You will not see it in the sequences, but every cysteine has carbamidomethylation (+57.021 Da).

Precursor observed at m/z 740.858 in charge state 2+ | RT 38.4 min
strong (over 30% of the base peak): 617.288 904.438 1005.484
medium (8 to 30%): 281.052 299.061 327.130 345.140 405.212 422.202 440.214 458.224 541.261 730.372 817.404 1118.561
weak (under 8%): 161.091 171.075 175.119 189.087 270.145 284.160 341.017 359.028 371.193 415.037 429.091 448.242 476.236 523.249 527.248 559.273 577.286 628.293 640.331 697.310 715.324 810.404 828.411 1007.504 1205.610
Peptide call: TSSSITSSIPDTER - 99%
Calculated monoisotopic mass: 1479.7053 Da; Share of listed intensity explained: 71%; Protein match: Segment polarity protein dishevelled homolog DVL-3 (DVL3, Q92997); Neutral mass: 1479.701 Da
Marked peaks: a2 (161.091), b2-H2O (171.075), y1 (175.119), b2 (189.087), b4-H2O (345.140), y3 (405.212), a5 (448.242), b5-H2O (458.224), b5 (476.236), b6-H2O (559.273), b6 (577.286), y5 (617.288), y6 (730.372), y7 (817.404), y8 (904.438), y9 (1005.484), y10 (1118.561), y11 (1205.610)

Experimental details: The sample was obtained from Homo sapiens. Precursors were fragmented using HCD.